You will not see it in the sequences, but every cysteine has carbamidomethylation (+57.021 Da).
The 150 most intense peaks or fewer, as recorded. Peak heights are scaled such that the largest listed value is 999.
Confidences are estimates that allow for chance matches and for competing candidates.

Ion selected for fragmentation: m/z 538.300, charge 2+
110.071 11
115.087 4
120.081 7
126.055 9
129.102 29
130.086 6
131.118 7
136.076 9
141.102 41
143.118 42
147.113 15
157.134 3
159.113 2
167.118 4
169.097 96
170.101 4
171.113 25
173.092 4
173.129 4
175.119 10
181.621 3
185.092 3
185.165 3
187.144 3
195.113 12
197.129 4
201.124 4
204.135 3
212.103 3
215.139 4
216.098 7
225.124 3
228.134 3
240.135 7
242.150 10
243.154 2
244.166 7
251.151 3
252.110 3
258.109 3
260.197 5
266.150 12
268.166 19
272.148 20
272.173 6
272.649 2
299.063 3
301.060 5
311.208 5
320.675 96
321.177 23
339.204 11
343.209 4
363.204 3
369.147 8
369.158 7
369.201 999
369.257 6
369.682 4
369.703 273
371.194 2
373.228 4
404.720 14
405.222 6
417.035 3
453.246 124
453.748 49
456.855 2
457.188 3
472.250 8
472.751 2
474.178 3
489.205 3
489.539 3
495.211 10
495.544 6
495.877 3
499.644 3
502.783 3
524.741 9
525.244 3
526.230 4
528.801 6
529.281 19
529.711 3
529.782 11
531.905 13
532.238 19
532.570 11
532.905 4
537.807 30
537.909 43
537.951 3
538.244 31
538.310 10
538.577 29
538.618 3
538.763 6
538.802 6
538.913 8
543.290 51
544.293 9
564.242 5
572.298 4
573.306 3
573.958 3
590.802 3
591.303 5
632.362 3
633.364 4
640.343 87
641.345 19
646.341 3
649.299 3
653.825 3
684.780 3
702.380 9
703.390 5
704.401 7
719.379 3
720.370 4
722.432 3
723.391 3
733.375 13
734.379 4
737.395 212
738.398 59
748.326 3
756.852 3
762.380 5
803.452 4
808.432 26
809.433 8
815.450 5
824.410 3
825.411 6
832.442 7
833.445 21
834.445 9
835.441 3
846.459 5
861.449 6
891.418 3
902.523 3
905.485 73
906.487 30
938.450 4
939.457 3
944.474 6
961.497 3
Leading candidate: AVPAPPPSSPR
Confidence: very high
Other candidates: nothing close
Modified residues: none | Theoretical neutral mass: 1074.5822 Da | Matched intensity: 77% | Bond coverage: 8 of 10 | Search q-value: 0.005 | Protein: Serine protease HTRA2, mitochondrial (Htra2, G3I7U9) | Residues: 124-134 | Specificity: one end was not made by the enzyme
What each peak is: int. PA-CO 141.102 | a2 143.118 | int. PP-CO 167.118 | int. PA 169.097 | int. PA isotope 170.101 | b2 171.113 | y1 175.119 | int. PS 185.092 | int. PP 195.113 | int. VP 197.129 | int. PAP 266.150 | b3 268.166 | y5^2+ 272.148 | y2 272.173 | y5^2+ isotope 272.649 | a4 311.208 | y6^2+ 320.675 | y6^2+ isotope 321.177 | b4 339.204 | int. PAPP 363.204 | y7^2+ 369.201 | y7^2+ isotope 369.703 | y8^2+ 404.720 | y8^2+ isotope 405.222 | y9^2+ 453.246 | y9^2+ isotope 453.748 | y10^2+ 502.783 | y5 543.290 | y5 isotope 544.293 | y6 640.343 | y6 isotope 641.345 | y7-H2O 719.379 | y7-NH3 720.370 | y7 737.395 | y7 isotope 738.398 | y8 808.432 | y8 isotope 809.433 | y9 905.485 | y9 isotope 906.487

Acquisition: Species: Cricetulus griseus. The peptides come from proteins digested with trypsin. These are HCD spectra acquired on Orbitrap Eclipse.